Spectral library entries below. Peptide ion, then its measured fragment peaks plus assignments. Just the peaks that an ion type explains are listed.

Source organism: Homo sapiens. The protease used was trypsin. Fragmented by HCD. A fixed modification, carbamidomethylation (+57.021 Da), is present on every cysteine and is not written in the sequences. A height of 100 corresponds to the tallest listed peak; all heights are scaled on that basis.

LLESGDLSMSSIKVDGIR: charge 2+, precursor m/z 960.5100
158.093:2 [y1-NH3+]
175.119:18 [y1+]
199.181:30 [a2+]
201.123:3 [int. LS]
227.176:20 [b2+]
243.134:9 [int. LE]
260.087:2 [int. SGD]
345.225:100 [y3+]
373.172:3 [int. SGDL]
389.131:5 [int. ESGD]
443.248:2 [b4+]
460.252:18 [y4+]
559.319:19 [y5+]
615.298:4 [b6+]
687.416:27 [y6+]
800.499:4 [y7+]
847.429:3 [y16++]
887.533:14 [y8+]
974.564:32 [y9+]
1105.603:27 [y10+]
1192.637:44 [y11+]
1305.720:13 [y12+]
Chance of being right: 99%

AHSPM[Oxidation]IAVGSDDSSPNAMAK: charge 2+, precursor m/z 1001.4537
110.072:11 [imm(H)]
129.103:24 [y1-H2O+]
130.087:12 [y1-NH3+]
147.113:11 [y1+]
181.109:19 [a2+]
209.104:94 [b2+]
218.150:8 [y2+]
225.099:11 [int. HS]
245.096:20 [int. PM[Oxidation]]
278.126:26 [b3-H2O+]
283.141:6 [int. PNA]
296.136:100 [b3+]
349.192:9 [y3+]
358.181:8 [int. PM[Oxidation]I]
420.230:7 [y4+]
429.218:19 [int. PM[Oxidation]IA]
540.226:9 [b5+]
631.325:43 [y6+]
718.355:7 [y7+]
724.345:9 [b7+]
805.391:29 [y8+]
823.416:9 [b8+]
827.362:10 [b17++]
853.891:23 [y17++]
920.414:20 [y9+]
969.460:24 [parent-CH4SO++]
992.453:28 [parent-H2O++]
1179.498:83 [y12+]
1278.564:29 [y13+]
1349.609:26 [y14+]
1642.771:25 [y17-CH4SO+]
1706.771:23 [y17+]
1729.814:6 [y18-CH4SO+]
Chance of being right: 99%

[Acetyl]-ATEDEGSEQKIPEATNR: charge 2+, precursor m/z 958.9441
175.120:6 [y1+]
197.093:16 [b2-H2O+]
215.104:5 [b2+]
245.077:4 [int. ED]
326.136:4 [b3-H2O+]
346.126:6 [int. TED]
390.211:4 [y3+]
459.173:5 [b4+]
461.245:11 [y4+]
572.279:2 [y5-H2O+]
588.219:4 [b5+]
627.228:5 [b6-H2O+]
670.314:9 [y6-NH3+]
687.342:100 [y6+]
714.263:4 [b7-H2O+]
720.866:3 [y13-H2O++]
800.427:24 [y7+]
928.521:12 [y8+]
949.945:5 [parent-H2O++]
950.447:7 [parent-NH3++]
1056.578:5 [y9+]
1212.535:8 [b11-H2O+]
1230.553:8 [b11+]
1272.654:5 [y11+]
1329.687:11 [y12+]
1458.728:3 [y13+]
1573.755:4 [y14+]
1702.791:4 [y15+]
Chance of being right: 99%

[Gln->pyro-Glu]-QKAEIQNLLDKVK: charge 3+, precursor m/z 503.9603
129.102:100 [y1-H2O+]
130.086:24 [y1-NH3+]
147.113:44 [y1+]
222.124:6 [b2-H2O+]
240.134:22 [b2+]
246.181:14 [y2+]
293.161:12 [b3-H2O+]
294.146:12 [b3-NH3+]
311.171:15 [b3+]
329.180:4 [int. KAE]
343.197:13 [int. DKV]
357.213:10 [int. LDK]
358.237:4 [y6++]
374.276:17 [y3+]
412.217:5 [a4+]
422.203:11 [b4-H2O+]
440.213:45 [b4+]
456.281:19 [int. LDKV]
489.303:36 [y4+]
525.302:18 [a5+]
535.288:5 [b5-H2O+]
553.297:37 [b5+]
602.387:50 [y5+]
681.356:12 [b6+]
715.470:16 [y6+]
778.374:12 [b7-NH3+]
795.400:23 [b7+]
812.485:8 [y7-NH3+]
829.514:19 [y7+]
940.550:7 [y8-NH3+]
Chance of being right: 99%